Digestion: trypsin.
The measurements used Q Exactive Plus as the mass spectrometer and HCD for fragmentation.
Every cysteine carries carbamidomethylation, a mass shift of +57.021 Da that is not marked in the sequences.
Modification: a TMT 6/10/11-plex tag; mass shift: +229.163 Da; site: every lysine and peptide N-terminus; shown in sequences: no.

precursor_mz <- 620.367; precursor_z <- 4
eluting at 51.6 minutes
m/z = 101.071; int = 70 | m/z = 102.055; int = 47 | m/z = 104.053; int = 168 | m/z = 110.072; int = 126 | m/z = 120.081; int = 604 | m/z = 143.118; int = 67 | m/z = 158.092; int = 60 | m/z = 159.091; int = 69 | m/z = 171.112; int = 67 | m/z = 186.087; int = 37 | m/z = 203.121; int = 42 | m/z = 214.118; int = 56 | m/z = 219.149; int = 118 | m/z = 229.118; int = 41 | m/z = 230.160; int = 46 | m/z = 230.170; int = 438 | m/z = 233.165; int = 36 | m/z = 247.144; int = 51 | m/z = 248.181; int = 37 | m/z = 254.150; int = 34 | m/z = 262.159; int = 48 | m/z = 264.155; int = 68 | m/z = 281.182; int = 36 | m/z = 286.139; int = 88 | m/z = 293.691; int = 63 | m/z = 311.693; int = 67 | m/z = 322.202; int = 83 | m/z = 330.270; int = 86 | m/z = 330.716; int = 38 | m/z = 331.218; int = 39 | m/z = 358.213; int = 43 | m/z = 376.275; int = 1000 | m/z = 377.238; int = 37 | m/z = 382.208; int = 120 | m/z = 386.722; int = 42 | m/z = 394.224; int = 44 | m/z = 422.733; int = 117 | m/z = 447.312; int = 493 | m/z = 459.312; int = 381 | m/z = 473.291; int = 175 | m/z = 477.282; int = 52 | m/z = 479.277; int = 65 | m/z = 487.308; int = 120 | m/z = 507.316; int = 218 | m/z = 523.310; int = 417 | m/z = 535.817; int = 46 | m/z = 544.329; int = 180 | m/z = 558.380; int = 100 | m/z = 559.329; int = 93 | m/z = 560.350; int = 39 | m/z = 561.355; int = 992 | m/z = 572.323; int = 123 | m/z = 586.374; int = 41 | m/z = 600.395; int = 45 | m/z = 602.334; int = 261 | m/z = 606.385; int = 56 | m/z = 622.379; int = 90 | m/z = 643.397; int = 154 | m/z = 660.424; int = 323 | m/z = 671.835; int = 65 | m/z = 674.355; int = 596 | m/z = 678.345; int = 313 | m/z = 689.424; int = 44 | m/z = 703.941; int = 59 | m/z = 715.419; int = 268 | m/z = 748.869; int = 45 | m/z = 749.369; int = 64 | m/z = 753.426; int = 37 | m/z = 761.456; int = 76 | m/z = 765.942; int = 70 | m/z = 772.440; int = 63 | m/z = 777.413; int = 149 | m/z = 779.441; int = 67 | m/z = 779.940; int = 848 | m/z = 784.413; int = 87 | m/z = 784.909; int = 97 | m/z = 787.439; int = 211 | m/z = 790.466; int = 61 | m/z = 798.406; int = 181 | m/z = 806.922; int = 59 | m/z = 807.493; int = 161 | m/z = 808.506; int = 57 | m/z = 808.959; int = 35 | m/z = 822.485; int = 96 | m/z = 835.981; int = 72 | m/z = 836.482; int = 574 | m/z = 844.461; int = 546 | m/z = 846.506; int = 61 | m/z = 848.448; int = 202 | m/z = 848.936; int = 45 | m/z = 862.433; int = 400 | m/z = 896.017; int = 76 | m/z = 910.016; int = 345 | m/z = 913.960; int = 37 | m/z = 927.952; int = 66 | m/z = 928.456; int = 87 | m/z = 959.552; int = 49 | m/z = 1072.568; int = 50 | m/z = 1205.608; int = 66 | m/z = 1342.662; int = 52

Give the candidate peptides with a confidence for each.
TLDDLGLDKELFVNAK
Probability: 0.99
Competing matches: none

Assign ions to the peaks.
376.275 = y1, 561.355 = y3, 779.940 = b10²⁺, 120.081 = immonium F, 674.355 = b4, 836.482 = b11²⁺, 844.461 = b6, 447.312 = y2, 230.170 = whole tag, 459.312 = int(KE-CO), 910.016 = b12²⁺, 660.424 = y4, 715.419 = b9²⁺, 602.334 = int(DKE), 787.439 = b5, 544.329 = y3-NH3, 473.291 = int(DK), 807.493 = y5, 643.397 = y4-NH3, 487.308 = int(KE), 219.149 = int(FV-CO), 559.329 = b3, 286.139 = int(DLG), 322.202 = y4-NH3²⁺, 761.456 = y9²⁺, 143.118 = int(LG-CO), 171.112 = int(LG), 790.466 = y5-NH3, 846.506 = y11²⁺, 158.092 = int(NA-CO), 703.941 = y8²⁺, 214.118 = int(VN), 247.144 = int(FV), 1072.568 = b8, 959.552 = b13²⁺, 102.055 = immonium E, 600.395 = int(KEL), 586.374 = int(LDK), 229.118 = int(LD), 331.218 = b1, 330.716 = y4²⁺, 186.087 = int(NA), 281.182 = y3²⁺
Likely co-fragmented peptide: FWDVALEDHPGVQMVM[Oxidation]K [z=4] - 523.310 = y2, 622.379 = y3, 678.345 = b3, 777.413 = b4, 848.448 = b5, 1205.608 = b8, 1342.662 = b9